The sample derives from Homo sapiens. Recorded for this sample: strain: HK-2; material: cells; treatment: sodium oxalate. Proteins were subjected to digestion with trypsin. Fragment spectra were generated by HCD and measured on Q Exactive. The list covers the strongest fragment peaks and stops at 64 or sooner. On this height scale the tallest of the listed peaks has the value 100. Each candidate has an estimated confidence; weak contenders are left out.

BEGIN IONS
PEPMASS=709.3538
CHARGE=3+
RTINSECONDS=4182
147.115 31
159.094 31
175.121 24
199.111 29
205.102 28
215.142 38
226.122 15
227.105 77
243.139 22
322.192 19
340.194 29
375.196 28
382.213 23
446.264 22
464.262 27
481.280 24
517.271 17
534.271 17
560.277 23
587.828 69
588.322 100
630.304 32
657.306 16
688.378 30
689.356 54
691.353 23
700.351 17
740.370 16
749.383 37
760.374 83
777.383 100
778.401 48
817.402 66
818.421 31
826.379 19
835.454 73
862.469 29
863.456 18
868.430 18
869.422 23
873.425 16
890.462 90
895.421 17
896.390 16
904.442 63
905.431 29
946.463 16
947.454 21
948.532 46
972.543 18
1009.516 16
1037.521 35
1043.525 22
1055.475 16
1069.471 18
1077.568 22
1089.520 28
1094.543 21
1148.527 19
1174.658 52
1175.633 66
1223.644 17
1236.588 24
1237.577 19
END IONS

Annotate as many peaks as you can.
147.115	y1
689.356	y6
760.374	y7
817.402	y8
904.442	y9
1089.520	y11
1236.588	y12
630.304	b5
777.383	b6
890.462	b7
1037.521	b8
1094.543	b9
740.370	y14-NH3^2
873.425	b7-NH3
749.383	a6
862.469	a7
159.094	imm(W)

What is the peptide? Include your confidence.
FRPDNFIFGQSGAGNNWAK [99%]

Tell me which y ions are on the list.
y1, y6, y7, y8, y9, y11 and y12.